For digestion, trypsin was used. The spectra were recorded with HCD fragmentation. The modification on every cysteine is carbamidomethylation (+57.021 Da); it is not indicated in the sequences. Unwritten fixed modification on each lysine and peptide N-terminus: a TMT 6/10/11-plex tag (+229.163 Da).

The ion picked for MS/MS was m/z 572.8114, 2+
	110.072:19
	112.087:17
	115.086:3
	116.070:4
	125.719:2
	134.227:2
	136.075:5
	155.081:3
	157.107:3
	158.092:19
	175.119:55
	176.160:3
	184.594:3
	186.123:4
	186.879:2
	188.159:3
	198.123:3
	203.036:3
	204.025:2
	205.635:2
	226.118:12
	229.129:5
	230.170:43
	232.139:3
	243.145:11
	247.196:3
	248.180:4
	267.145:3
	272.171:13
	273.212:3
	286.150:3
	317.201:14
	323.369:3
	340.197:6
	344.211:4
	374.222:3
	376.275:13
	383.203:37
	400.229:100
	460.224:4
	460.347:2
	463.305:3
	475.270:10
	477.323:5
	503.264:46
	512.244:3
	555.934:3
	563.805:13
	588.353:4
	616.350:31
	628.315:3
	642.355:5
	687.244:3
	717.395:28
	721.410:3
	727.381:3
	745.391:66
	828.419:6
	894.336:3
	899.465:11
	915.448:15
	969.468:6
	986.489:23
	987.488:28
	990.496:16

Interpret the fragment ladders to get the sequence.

The precursor m/z of 572.8114 at charge 2+ translates to a neutral mass of 1143.608 Da.

From a start of water plus a proton (19.018), the y ions read from the C-terminal end:
y1 175.119: +156.101 = R
y ion 400.229: +225.110 = a gap consistent with P + Q
y ion 642.355: +242.126 = a gap consistent with E + L/I
y ion 828.419: +186.064 = a gap consistent with W, or A + D, or E + G
Taking the last y ion from MH+ leaves 316.20 = S with the terminal +229.16

b series | from N-terminus | start H+ (1.007):
b1 317.201: +316.194 = S with the terminal +229.16
b2 374.222: +57.021 = G
b3 503.264: +129.042 = E
b4 616.350: +113.086 = L/I
b5 745.391: +129.041 = E
b7 899.465: +154.074 = a gap consistent with G + P
Subtract the last b ion from the whole peptide (MH+, less water): 227.14 = a gap consistent with A + R, or L/I + N, or Q + V

b 899.465 plus y 175.119 differs from the neutral mass plus two protons by 71.04 = A

That gives SGELE<154.074>AR; these steps do not settle the rest. I and L are not distinguished.

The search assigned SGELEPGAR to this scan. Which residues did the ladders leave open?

- PG: calculated 154.074, observed 154.074
Calculated mass 1143.609 Da; observed 1143.608 Da.

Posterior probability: 0.99
Assigned peaks:
imm. R-NH3 112.09
int PG 155.08
y1-H2O 157.11
y1-NH3 158.09
y1 175.12
int PGA 226.12
y2-NH3 229.13
intact tag 230.17
y3-NH3 286.15
b1 317.20
b2 374.22
y4-NH3 383.20
y4 400.23
a3 475.27
b3 503.26
y5-NH3 512.24
prec-H2O++ 563.81
a4 588.35
b4 616.35
y6 642.36
a5 717.40
b5-H2O 727.38
b5 745.39
y8 828.42
b7 899.47